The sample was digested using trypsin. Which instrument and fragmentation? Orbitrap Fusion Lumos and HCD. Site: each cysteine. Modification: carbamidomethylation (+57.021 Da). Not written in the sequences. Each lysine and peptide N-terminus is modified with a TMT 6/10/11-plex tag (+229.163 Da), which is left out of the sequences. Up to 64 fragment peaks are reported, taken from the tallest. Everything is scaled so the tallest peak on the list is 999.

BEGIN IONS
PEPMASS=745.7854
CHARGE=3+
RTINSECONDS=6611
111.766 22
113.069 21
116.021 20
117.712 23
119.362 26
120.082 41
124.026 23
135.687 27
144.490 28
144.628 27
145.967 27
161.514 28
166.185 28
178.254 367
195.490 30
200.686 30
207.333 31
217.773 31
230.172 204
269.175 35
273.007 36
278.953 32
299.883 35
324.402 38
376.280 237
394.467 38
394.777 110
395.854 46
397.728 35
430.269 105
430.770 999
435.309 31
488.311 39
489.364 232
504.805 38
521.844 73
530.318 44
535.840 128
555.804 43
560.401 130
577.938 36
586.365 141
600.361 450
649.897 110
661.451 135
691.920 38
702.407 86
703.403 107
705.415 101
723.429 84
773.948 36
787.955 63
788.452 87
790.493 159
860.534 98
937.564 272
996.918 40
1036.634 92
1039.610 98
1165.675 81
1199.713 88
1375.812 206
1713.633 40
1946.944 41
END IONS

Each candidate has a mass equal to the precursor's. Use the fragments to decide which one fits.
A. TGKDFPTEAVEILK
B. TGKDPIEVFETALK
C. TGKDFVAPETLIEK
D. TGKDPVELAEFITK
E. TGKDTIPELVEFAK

B

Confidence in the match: 99%
Peak assignments:
376.28  y1
489.36  y2
560.40  y3
661.45  y4
790.49  y5
937.56  y6
1036.63  y7
1165.68  y8
1375.81  y10
860.53  b4
430.77  b4(2+)
535.84  b6(2+)
1199.71  b7
600.36  b7(2+)
649.90  b8(2+)
723.43  b9(2+)
787.96  b10(2+)
530.32  GKD internal
120.08  imm. F
230.17  whole tag
788.45  b10(2+)+i